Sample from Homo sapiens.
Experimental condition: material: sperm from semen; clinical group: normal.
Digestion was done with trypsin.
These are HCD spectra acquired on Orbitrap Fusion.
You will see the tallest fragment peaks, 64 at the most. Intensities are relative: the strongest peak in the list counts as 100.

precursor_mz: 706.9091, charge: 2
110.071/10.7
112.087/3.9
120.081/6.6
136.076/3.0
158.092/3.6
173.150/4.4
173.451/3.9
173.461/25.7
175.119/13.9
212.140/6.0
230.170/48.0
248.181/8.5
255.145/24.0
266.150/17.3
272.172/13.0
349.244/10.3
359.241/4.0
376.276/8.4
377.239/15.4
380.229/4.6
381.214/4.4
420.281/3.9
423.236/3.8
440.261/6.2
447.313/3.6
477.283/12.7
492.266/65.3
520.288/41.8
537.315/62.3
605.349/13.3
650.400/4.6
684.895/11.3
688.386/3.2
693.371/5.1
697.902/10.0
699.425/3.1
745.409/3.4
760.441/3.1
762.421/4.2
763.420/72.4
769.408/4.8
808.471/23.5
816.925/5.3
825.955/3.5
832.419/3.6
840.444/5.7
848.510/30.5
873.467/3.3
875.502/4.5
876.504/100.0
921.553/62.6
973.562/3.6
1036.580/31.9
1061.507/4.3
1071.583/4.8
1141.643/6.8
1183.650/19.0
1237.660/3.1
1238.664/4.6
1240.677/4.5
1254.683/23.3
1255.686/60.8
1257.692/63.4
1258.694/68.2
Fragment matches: 175.119 [y1 +R], 272.172 [y2 +P], 440.261 [y4 +PA], 537.315 [y5 +P], 650.400 [y6 +I], 808.471 [y8 +TG], 921.553 [y9 +L], 1036.580 [y10 +D], 377.239 [b1 +(tmt)-F], 492.266 [b2 +D], 605.349 [b3 +L], 763.420 [b5 +TG], 876.504 [b6 +I], 973.562 [b7 +P], 1141.643 [b9 +PA], 158.092 [y1-NH3], 255.145 [y2-NH3], 423.236 [y4-NH3], 520.288 [y5-NH3], 688.386 [b4-H2O], 745.409 [b5-H2O], 349.244 [a1], 848.510 [a6], 697.902 [prec-H2O^2], 266.150 [internal-PPA], 112.087 [imm R-NH3], 120.081 [imm F], 230.170 [whole tag]
Candidate: (tmt)-FDLTGIPPAPR
Estimated probability: 99%
Modifications: a TMT 6/10/11-plex tag on the N-terminus | Chemical formula: C63[13C]4H106N15[15N]O17 | Precursor mass error: +0.7 ppm | Matched intensity: 63% | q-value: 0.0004 | Precursor neutral mass: 1411.804 Da | Order not shown by the fragments: T4-G5, P8-A9